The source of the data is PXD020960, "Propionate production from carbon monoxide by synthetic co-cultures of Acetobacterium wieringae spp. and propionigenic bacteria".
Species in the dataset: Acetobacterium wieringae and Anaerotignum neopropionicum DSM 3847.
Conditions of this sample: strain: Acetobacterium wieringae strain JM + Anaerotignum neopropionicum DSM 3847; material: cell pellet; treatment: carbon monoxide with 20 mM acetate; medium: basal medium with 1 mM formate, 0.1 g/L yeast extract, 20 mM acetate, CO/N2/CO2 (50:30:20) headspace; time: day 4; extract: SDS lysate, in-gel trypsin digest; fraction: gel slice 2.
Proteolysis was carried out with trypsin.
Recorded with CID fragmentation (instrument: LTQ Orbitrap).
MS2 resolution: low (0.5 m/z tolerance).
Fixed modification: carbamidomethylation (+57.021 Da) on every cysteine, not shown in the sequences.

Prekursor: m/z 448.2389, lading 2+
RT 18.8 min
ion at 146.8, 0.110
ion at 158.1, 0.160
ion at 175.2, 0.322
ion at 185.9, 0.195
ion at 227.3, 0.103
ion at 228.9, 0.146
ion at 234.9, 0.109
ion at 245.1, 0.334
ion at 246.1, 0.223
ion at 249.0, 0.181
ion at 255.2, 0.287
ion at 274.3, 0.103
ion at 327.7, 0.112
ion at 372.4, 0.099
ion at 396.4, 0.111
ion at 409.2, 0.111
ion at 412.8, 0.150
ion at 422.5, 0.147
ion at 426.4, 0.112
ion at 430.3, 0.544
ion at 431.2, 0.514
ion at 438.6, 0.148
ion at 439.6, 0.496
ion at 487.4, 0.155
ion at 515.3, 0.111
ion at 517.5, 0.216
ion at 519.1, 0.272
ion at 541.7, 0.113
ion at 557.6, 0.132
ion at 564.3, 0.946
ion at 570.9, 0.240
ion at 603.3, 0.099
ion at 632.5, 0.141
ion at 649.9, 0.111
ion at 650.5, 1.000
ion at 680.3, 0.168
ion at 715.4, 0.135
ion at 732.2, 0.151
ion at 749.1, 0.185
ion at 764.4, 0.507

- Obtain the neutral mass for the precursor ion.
  The m/z less the proton mass (1.00728), all multiplied by 2, is 894.463 Da.

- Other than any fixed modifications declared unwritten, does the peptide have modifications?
  The answer is no.

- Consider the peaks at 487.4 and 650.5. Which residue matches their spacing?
  The peaks are 163.1 apart, matching tyrosine (Y) with residue mass 163.1.

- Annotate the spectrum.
  y4+ = 487.4, y5+ = 650.5, y6+ = 764.4, b3+ = 409.2, b2-NH3+ = 228.9, b4-H2O+ = 519.1, precursor-H2O++ = 439.6

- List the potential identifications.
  {"MNYQIVK": "90%"}

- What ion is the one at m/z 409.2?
  The peak at m/z 409.2 comes from b3+, that is, the first 3 residues (MNY), charge 1+.